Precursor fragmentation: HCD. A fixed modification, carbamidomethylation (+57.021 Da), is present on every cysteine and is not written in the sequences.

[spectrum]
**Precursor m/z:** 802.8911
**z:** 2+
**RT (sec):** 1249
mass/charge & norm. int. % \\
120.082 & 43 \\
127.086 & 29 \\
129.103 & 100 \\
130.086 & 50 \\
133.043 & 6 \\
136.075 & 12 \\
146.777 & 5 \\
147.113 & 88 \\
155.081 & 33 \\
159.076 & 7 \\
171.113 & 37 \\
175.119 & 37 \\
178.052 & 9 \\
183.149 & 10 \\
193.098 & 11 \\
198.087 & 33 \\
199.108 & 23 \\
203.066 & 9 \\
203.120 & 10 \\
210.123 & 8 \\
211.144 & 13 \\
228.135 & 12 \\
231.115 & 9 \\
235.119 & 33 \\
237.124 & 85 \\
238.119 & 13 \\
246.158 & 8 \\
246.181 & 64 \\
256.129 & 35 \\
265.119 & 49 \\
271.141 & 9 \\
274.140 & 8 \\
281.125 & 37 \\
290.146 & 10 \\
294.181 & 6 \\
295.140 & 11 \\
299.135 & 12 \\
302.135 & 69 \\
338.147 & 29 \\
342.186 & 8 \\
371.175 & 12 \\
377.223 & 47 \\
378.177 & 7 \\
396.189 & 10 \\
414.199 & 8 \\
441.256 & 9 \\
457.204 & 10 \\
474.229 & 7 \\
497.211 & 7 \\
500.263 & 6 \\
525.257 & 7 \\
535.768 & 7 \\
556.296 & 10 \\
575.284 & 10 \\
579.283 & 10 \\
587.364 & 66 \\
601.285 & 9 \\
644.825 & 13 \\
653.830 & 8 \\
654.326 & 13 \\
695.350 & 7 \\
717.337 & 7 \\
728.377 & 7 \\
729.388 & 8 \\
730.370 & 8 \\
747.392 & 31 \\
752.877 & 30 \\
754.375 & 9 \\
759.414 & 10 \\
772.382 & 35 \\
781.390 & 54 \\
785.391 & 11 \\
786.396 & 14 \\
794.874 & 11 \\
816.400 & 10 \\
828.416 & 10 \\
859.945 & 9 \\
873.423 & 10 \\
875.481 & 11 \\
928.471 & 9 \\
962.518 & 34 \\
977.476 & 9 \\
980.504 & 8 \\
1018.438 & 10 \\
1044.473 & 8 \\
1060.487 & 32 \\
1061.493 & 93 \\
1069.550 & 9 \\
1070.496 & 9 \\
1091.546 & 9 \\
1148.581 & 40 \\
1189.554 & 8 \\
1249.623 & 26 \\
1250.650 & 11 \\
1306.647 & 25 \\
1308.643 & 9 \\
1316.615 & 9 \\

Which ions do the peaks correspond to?
y1 147.113, y2 246.181, y3 377.223, y5 587.364, y6 747.392, y7 875.481, y8 962.518, y9 1091.546, y10 1148.581, y11 1249.623, y12 1306.647, y12^2 653.830, y14^2 752.877, b2 198.087, b3 299.135, b5 457.204, b10 1018.438, y1-18 129.103, y1-17 130.086, y6-17 730.370, y12-18^2 644.825, y13-18^2 695.350, b3-18 281.125, b4-18 338.147, a3 271.141, internal-PTG-18 238.119, internal-PTG 256.129, internal-PLM 342.186, internal-CPL 371.175, internal-PTGTG 414.199, internal-PLMV 441.256, C(cam) immonium 133.043, y12^2 13C 654.326

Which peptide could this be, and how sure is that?
(+43.01)-GPTGTGESKCPLMVK (very high)

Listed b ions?
b2, b3, b5 and b10.

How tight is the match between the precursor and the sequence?
Against the calculated m/z of 802.8922, the error is -1.3 ppm.